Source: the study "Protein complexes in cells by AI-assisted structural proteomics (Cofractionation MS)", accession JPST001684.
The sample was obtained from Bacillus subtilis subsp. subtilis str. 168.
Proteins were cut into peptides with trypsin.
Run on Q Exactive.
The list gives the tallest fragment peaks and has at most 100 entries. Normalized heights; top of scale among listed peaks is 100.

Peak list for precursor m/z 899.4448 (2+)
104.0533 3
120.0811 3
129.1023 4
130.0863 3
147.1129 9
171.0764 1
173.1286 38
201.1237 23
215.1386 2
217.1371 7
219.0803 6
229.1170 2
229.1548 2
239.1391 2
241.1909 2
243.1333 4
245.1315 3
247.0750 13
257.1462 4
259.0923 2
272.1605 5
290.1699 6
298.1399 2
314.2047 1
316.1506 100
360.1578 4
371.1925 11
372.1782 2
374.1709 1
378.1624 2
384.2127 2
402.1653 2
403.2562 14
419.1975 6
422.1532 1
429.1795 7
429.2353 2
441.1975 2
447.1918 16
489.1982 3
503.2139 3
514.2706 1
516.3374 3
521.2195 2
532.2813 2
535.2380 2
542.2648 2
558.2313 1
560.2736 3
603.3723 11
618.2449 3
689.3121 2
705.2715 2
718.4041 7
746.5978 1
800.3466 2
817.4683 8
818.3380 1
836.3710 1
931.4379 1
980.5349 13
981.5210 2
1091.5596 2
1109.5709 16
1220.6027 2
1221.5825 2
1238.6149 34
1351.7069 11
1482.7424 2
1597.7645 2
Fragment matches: 147.1129 (y1 +K), 290.1699 (y2 +E[Methyl]), 403.2562 (y3 +L), 516.3374 (y4 +I), 603.3723 (y5 +S), 718.4041 (y6 +D), 817.4683 (y7 +V), 980.5349 (y8 +Y), 1109.5709 (y9 +E), 1238.6149 (y10 +E), 1351.7069 (y11 +I), 1482.7424 (y12 +M), 1597.7645 (y13 +D), 201.1237 (b2 +SL), 316.1506 (b3 +D), 447.1918 (b4 +M), 560.2736 (b5 +I), 689.3121 (b6 +E), 129.1023 (y1-H2O), 130.0863 (y1-NH3), 272.1605 (y2-H2O), 1091.5596 (y9-H2O), 1220.6027 (y10-H2O), 1221.5825 (y10-NH3), 298.1399 (b3-H2O), 429.1795 (b4-H2O), 542.2648 (b5-H2O), 800.3466 (b7-H2O), 173.1286 (a2), 419.1975 (a4), 532.2813 (a5), 215.1386 (internal IE-CO), 217.1371 (internal MI-CO), 219.0803 (internal DM-CO), 229.1170 (internal LD), 243.1333 (internal IE), 245.1315 (internal MI), 247.0750 (internal DM), 259.0923 (internal EE), 360.1578 (internal LDM), 372.1782 (internal IEE), 422.1532 (internal EEY), 429.2353 (internal DSIL), 489.1982 (internal DMIE), 503.2139 (internal MIEE), 535.2380 (internal IEEY), 104.0533 (M immonium)
Best match: SLDMIEEYVDSILE[Methyl]K
How sure: strong
Elemental formula: C79H128N16O29S | Monoisotopic mass: 1796.8754 Da | Explained intensity: 89% | Backbone bonds with an ion: 13 of 14 | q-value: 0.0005 | Protein's organism: Bacillus subtilis | Order not shown by the fragments: S1-L2